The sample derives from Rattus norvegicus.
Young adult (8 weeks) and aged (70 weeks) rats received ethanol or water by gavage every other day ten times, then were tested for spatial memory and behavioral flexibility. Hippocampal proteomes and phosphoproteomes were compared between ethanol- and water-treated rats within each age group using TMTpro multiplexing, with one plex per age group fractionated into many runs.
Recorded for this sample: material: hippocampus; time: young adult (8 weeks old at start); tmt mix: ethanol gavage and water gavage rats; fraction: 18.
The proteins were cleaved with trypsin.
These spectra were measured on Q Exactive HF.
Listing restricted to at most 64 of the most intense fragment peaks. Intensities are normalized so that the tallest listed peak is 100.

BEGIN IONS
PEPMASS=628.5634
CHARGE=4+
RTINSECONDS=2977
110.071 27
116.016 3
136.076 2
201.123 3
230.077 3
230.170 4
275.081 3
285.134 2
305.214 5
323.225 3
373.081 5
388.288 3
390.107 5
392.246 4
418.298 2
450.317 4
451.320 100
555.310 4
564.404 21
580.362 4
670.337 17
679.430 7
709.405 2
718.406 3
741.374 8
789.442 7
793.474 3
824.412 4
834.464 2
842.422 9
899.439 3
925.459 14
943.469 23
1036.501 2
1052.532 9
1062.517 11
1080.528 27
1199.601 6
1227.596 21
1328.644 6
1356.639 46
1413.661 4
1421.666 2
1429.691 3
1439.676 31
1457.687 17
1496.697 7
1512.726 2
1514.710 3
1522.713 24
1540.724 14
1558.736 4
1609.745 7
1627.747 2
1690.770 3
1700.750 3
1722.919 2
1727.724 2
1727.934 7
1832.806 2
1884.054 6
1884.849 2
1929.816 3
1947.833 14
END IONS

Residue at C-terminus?
Lysine, symbol K.

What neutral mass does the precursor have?
From (m/z − 1.00728) × 4 we get 2510.224 Da.

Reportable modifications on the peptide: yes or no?
Yes; a TMTpro tag on the N-terminus, carbamidomethylation on C12 and a TMTpro tag on K16.

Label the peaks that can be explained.
451.320 y1; 1356.639 b9; 1439.676 b10-H2O; 1080.528 b7; 110.071 imm. H; 943.469 b6; 564.404 y2; 1227.596 b8; 1457.687 b10; 670.337 b3; 1540.724 b11-H2O; 1947.833 b14; 925.459 b6-H2O; 1062.517 b7-H2O; 1052.532 a7; 842.422 b5; 741.374 b4; 679.430 y3; 1199.601 a8; 1328.644 a9; 390.107 C[+57.0215]ND internal; 305.214 whole tag; 1558.736 b11; 824.412 b5-H2O; 555.310 b2; 392.246 b1; 275.081 C[+57.0215]N internal; 1929.816 b14-H2O; 230.077 ND internal; 1700.750 b12-H2O; 1429.691 a10; 793.474 y4; 1832.806 b13; 136.076 imm. Y; 285.134 HF internal

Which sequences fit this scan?
1. [+304.2071]-SYDATTHFETTC[+57.0215]NDIK[+304.2071], probability 99%

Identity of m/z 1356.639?
That peak, m/z 1356.639, is b9: the first 9 residues (SYDATTHFE), charge 1+.

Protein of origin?
Rab GDP dissociation inhibitor alpha (Gdi1, P50398), residues 403 to 418.